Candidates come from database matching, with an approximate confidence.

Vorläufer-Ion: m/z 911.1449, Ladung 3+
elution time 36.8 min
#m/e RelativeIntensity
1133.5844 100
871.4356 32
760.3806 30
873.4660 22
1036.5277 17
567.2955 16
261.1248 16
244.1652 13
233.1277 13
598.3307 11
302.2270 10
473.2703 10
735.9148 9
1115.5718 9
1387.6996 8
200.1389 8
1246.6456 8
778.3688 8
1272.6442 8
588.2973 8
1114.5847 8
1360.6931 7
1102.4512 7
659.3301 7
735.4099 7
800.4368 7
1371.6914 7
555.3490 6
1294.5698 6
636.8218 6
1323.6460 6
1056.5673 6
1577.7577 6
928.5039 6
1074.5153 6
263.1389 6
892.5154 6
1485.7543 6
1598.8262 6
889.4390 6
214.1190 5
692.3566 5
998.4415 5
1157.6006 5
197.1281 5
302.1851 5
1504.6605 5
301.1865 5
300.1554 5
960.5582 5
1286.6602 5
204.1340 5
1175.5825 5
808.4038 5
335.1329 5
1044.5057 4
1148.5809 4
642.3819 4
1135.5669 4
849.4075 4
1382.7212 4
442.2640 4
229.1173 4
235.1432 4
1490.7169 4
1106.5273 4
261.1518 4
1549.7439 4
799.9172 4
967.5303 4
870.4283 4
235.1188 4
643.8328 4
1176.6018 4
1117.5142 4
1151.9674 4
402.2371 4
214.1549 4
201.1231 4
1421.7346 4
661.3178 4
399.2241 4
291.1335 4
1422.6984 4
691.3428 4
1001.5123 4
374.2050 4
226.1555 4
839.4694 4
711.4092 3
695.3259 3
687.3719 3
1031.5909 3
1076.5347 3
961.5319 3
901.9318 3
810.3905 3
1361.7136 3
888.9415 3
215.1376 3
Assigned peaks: no assignments
Candidate: unknown
Neutral mass: 2730.413 Da

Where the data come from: The sample was digested using trypsin. Measured on Q Exactive HF (HCD).